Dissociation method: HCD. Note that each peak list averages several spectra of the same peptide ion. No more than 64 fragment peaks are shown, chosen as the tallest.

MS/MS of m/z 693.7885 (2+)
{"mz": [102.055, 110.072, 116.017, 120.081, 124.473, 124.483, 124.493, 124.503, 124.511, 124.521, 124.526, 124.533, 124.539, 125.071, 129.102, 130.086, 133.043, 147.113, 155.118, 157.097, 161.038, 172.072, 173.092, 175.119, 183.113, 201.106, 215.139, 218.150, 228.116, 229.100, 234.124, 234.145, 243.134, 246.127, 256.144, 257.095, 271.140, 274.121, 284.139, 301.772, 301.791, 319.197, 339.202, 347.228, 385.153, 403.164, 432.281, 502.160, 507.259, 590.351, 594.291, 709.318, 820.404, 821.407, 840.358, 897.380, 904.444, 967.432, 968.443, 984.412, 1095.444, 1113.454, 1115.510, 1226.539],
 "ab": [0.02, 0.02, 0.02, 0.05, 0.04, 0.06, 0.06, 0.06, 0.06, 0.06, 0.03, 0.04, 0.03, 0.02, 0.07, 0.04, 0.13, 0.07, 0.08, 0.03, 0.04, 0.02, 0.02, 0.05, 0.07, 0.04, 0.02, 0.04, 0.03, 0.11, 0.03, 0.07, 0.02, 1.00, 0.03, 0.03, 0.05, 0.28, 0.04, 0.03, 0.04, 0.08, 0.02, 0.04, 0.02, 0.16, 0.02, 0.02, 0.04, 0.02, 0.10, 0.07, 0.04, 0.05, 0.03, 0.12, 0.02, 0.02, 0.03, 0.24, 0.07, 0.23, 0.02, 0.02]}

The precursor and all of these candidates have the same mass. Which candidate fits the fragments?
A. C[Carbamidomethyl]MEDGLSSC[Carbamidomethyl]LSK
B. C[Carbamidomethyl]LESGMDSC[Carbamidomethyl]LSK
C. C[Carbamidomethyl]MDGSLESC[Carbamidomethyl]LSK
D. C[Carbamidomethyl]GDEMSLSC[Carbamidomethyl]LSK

Select B (C[Carbamidomethyl]LESGMDSC[Carbamidomethyl]LSK).

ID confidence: 0.99
Peak annotations:
246.127 a2
274.121 b2
984.412 y9
1113.454 y10
403.164 b3
133.043 a1
897.380 y8
594.291 y5
234.145 y2
147.113 y1
1095.444 y10-H2O
129.102 y1-H2O
709.318 y6
507.259 y4
347.228 y3
130.086 y1-NH3
840.358 y7
102.055 immonium E
243.134 internal LE
1226.539 y11
215.139 internal LE-CO
385.153 b3-H2O